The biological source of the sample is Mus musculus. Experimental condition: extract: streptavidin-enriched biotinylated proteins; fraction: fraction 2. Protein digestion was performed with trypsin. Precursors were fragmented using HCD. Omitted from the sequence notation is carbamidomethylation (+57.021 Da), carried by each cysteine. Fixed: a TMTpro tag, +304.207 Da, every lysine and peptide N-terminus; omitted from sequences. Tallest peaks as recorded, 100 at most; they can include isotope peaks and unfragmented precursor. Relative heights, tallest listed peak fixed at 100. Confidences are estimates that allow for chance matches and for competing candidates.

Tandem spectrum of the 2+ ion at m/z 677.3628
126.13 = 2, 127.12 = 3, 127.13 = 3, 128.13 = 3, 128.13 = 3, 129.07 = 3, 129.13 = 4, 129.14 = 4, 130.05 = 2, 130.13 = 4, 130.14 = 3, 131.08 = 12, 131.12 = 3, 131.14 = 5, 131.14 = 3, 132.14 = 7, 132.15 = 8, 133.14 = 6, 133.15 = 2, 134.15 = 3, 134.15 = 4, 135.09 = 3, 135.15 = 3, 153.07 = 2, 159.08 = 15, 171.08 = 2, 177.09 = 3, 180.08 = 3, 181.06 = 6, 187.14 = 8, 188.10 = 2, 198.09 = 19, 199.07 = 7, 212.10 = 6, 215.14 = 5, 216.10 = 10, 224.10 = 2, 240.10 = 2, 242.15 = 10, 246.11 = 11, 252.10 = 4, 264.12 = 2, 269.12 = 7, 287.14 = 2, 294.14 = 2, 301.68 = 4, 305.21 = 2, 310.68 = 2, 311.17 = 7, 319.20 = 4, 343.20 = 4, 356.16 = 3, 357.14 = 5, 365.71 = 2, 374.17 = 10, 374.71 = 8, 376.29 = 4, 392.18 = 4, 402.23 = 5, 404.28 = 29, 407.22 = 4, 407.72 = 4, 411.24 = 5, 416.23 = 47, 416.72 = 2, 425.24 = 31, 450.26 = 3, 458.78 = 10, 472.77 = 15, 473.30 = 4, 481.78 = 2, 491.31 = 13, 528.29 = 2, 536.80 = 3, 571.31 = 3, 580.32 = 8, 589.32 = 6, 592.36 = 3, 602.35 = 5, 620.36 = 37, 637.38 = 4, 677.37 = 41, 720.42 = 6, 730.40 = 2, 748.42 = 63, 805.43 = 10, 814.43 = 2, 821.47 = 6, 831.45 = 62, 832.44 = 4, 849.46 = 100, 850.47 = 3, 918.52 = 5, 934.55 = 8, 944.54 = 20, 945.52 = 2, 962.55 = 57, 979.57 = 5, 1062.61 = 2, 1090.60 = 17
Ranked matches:
1) VSEQTLQSAS, very strong, 99%
Modifications: only the fixed ones
Calculated mass: 1352.7108 Da
Matched intensity: 67%
Bonds covered: 8 of 9
Measured neutral mass: 1352.711 Da
Termini: one end was not made by the enzyme
Stretches of unproven order: A9-S10
Annotated peaks:
reporter ion 126.13
reporter ion 127.12
reporter ion 127.13
reporter ion 128.13
reporter ion 128.13
reporter ion 129.13
reporter ion 129.14
reporter ion 130.13
reporter ion 130.14
reporter ion 131.14
reporter ion 131.14
reporter ion 132.14
reporter ion 132.15
reporter ion 133.14
reporter ion 133.15
reporter ion 134.15
reporter ion 134.15
reporter ion 135.15
y2-18 159.08
y2 177.09
TL-28 internal 187.14
QS-28 internal 188.10
QS-18 internal 198.09
TL internal 215.14
QS internal 216.10
LQ internal 242.15
y3-18 246.11
y3 264.12
QSA-18 internal 269.12
QSA internal 287.14
tag ion 305.21
QTL internal 343.20
y4-18 374.17
a1 376.29
y4 392.18
b1 404.28
b2-18 473.30
b2 491.31
a3 592.36
b3-18 602.35
b3 620.36
a4 720.42
b4-18 730.40
b4 748.42
a5 821.47
b5-18 831.45
b5-17 832.44
b5 849.46
b5 13C 850.47
a6 934.55
b6-18 944.54
b6-17 945.52
b6 962.55
a7 1062.61
b7 1090.60